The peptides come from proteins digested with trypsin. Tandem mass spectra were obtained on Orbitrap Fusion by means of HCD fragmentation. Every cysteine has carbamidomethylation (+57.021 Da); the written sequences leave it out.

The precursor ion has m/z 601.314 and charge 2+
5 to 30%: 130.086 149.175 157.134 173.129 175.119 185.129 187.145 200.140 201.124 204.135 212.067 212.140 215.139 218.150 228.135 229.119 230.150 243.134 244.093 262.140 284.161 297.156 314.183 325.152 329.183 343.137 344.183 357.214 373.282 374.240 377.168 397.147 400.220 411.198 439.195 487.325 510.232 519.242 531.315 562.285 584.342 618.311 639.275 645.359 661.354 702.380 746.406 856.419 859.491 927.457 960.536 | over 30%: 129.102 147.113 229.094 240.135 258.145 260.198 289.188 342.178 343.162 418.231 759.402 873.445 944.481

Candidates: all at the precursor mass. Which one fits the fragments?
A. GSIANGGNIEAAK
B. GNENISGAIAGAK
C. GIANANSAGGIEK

The answer is A. How many b and y ions does each candidate match? 12 for A, 4 for B and 2 for C.

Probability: 99%
Fragment assignments: 147.113 = y1 | 218.150 = y2 | 289.188 = y3 | 418.231 = y4 | 531.315 = y5 | 645.359 = y6 | 702.380 = y7 | 759.402 = y8 | 873.445 = y9 | 944.481 = y10 | 258.145 = b3 | 329.183 = b4 | 129.102 = y1-H2O | 130.086 = y1-NH3 | 200.140 = y2-H2O | 201.124 = y2-NH3 | 400.220 = y4-H2O | 856.419 = y9-NH3 | 927.457 = y10-NH3 | 240.135 = b3-H2O | 230.150 = a3 | 157.134 = int. IA-CO | 185.129 = int. IA | 228.135 = int. NI | 229.094 = int. NGG | 342.178 = int. GGNI | 343.137 = int. NGGN
Probably mixed in: IETLKVENEK [z=2] - 243.134 = b2 | 344.183 = b3 | 519.242 = y4 | 618.311 = y5 | 746.406 = y6 | 859.491 = y7 | 960.536 = y8